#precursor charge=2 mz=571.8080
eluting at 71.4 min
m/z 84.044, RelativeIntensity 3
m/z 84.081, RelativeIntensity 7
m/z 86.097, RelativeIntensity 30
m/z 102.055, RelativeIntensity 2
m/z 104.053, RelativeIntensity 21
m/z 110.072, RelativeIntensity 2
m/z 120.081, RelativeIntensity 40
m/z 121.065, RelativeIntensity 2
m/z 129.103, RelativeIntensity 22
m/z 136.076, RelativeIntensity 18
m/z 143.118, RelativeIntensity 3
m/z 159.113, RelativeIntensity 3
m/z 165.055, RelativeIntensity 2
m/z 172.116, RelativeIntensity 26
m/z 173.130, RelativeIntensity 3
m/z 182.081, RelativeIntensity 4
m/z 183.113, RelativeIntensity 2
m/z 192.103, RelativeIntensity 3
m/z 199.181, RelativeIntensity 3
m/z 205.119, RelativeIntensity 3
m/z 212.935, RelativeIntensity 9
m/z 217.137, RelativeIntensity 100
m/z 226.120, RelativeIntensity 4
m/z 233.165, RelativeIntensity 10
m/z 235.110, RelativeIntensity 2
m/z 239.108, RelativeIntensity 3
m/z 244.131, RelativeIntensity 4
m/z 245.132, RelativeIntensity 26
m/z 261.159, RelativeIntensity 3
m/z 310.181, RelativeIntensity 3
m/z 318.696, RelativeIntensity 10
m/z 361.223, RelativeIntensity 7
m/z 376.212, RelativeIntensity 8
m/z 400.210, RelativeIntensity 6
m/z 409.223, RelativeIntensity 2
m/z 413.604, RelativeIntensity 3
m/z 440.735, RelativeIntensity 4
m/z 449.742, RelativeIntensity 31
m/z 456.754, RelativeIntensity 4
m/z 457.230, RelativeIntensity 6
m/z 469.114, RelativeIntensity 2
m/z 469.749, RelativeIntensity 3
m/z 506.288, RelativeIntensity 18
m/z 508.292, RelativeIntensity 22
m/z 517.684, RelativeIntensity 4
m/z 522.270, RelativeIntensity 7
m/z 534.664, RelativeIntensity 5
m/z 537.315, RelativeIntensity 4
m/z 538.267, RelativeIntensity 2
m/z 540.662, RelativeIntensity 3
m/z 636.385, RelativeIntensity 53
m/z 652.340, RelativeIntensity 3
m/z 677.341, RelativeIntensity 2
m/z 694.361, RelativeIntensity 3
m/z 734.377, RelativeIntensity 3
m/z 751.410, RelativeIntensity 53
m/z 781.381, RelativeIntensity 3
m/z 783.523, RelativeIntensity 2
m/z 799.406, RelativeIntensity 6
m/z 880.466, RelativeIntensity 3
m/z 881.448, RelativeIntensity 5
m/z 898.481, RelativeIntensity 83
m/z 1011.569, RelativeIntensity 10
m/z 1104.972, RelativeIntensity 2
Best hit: MLFDKFRSV, confident, 99%
Mods: none | Formula: C53H83N13O13S | Theoretical neutral mass: 1141.5954 Da | Intensity explained: 75% | Bond coverage: 7 of 8 | Source protein: GATOR1 complex protein NPRL3 (NPRL3, Q12980) | Taxon: Homo sapiens | Residues whose order the peaks leave open: S8-V9
Fragment ions:
m/z 84.081: imm. K-NH3
m/z 86.097: imm. L/I
m/z 104.053: imm. M
m/z 120.081: imm. F
m/z 205.119: y2
m/z 217.137: a2
m/z 233.165: int(LF-CO)
m/z 244.131: int(DK)
m/z 245.132: b2
m/z 261.159: int(LF)
m/z 310.181: y5-NH3++
m/z 318.696: y5++
m/z 361.223: y3
m/z 376.212: y6++
m/z 440.735: y7-H2O++
m/z 449.742: y7++
m/z 469.749: b7++
m/z 506.288: y8++
m/z 508.292: y4
m/z 538.267: int(FDKF)
m/z 636.385: y5
m/z 734.377: y6-NH3
m/z 751.410: y6
m/z 880.466: y7-H2O
m/z 881.448: y7-NH3
m/z 898.481: y7
m/z 1011.569: y8

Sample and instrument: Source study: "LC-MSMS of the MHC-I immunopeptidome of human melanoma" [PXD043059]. The sample derives from Homo sapiens. Conditions of this sample: extract: MHC class I immunoprecipitated peptides. Digestion: none; peptides measured without protease treatment. Mass spectrometer: orbitrap.